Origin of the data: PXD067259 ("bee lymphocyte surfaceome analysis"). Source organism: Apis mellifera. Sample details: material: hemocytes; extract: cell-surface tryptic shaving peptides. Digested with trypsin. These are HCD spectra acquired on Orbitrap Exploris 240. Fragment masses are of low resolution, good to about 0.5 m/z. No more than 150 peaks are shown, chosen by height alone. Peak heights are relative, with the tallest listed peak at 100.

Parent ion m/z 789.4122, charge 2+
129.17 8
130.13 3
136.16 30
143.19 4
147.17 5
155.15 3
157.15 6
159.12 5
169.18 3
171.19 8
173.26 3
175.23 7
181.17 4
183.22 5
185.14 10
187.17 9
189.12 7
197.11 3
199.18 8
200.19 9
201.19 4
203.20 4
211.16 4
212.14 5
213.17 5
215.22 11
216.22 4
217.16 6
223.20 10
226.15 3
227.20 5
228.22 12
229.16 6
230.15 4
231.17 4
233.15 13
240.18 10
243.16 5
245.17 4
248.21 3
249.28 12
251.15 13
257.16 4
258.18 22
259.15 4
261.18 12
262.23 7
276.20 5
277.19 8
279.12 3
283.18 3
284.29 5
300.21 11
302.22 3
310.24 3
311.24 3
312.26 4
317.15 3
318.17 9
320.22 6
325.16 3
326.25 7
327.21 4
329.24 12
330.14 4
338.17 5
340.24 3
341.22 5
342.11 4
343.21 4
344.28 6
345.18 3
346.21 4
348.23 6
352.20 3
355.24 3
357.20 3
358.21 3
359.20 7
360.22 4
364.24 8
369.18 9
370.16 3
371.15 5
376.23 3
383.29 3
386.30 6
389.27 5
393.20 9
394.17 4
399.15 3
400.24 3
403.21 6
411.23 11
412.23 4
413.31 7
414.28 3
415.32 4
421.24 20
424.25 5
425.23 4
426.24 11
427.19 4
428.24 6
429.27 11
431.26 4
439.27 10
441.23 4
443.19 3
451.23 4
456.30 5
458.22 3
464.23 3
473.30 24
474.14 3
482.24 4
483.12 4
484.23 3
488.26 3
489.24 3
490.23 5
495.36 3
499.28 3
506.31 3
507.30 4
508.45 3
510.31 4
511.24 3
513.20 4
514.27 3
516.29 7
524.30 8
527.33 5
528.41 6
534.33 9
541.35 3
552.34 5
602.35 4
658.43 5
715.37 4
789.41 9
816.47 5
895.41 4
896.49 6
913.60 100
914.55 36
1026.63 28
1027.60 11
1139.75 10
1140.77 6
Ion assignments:
175.23 y(1) +R
386.30 y(3) +PN
473.30 y(4) +S
602.35 y(5) +E
715.37 y(6) +I
816.47 y(7) +T
913.60 y(8) +P
1026.63 y(9) +I
1139.75 y(10) +I
189.12 b(2) +TS
276.20 b(3) +S
439.27 b(4) +Y
552.34 b(5) +I
157.15 y(1)-H2O
369.18 y(3)-NH3
456.30 y(4)-NH3
896.49 y(8)-NH3
171.19 b(2)-H2O
258.18 b(3)-H2O
421.24 b(4)-H2O
534.33 b(5)-H2O
248.21 a(3)
411.23 a(4)
524.30 a(5)
136.16 imm(Y)
370.16 y(3)-NH3 iso1
474.14 y(4) iso1
914.55 y(8) iso1
1027.60 y(9) iso1
1140.77 y(10) iso1
Matches:
1. TSSYIIPTIESPNR, probability 99%
Mods: none
Matched intensity: 40%
Bonds covered: 11 of 13
Species: Apis mellifera